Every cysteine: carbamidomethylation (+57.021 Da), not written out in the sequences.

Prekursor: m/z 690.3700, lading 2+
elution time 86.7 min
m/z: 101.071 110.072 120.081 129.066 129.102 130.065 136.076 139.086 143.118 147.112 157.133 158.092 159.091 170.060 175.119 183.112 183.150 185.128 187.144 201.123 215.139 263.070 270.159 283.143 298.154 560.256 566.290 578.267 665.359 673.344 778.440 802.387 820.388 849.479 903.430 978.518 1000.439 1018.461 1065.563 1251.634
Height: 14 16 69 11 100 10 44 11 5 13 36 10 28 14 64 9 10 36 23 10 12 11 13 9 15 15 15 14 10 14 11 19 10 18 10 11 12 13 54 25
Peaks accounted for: immonium Y 136.076, y1-NH3 158.092, immonium W 159.091, y1 175.119, b2-NH3 298.154, y4 566.290, y5 665.359, y6 778.440, y7 849.479, y8 978.518, y9 1065.563, y10 1251.634
Best hit: KWSEALVLYDR
ID confidence: 99%
Competing matches: n/a
Modified residues: none
Monoisotopic mass: 1378.7245 Da
Explained intensity: 36%
Bonds covered: 8 of 10
From protein: Signal recognition particle subunit SRP68 (SRP68, Q9UHB9)
Stretches of unproven order: L8-D10

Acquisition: The sample analysed here came from Homo sapiens. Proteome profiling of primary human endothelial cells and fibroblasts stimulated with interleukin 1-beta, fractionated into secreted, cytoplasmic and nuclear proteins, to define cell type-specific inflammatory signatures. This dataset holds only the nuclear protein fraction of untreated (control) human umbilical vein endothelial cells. The sample: strain: primary human umbilical vein endothelial cells (HUVEC); material: cells; extract: nuclear protein fraction; treatment: untreated control; method: Q Exactive, data-dependent label-free. Enzymatic digestion was performed using trypsin. The peptide ions were fragmented by HCD.